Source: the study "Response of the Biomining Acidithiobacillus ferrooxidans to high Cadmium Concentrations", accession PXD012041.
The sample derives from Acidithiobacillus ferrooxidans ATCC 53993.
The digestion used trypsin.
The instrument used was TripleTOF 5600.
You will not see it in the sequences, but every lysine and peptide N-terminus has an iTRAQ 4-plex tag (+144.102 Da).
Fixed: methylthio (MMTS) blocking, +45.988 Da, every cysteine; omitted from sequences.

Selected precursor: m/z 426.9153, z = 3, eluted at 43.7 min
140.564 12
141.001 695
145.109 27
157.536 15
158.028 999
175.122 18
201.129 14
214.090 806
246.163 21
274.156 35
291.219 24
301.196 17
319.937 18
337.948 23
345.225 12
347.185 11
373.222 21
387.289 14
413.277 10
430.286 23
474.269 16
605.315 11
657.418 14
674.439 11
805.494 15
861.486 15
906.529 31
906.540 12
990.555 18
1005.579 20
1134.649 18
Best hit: EVTMNIKR, probable
Mods: only the fixed ones
Calculated monoisotopic mass: 1277.7369 Da
Bonds covered: 5 of 7
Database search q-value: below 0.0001
From protein: Small ribosomal subunit protein uS13 (rpsM, B5EM96)
Position in protein: 72-79
Protein's organism: Acidithiobacillus ferrooxidans
Measured neutral mass: 1277.724 Da
Residues whose order the peaks leave open: N5-K7
Interpreted peaks:
- 145.109: intact tag
- 175.122: y1
- 246.163: a1
- 274.156: b1
- 345.225: a2
- 373.222: b2
- 430.286: y2-NH3
- 474.269: b3
- 605.315: b4
- 657.418: y4-NH3
- 674.439: y4
- 805.494: y5
- 906.529: y6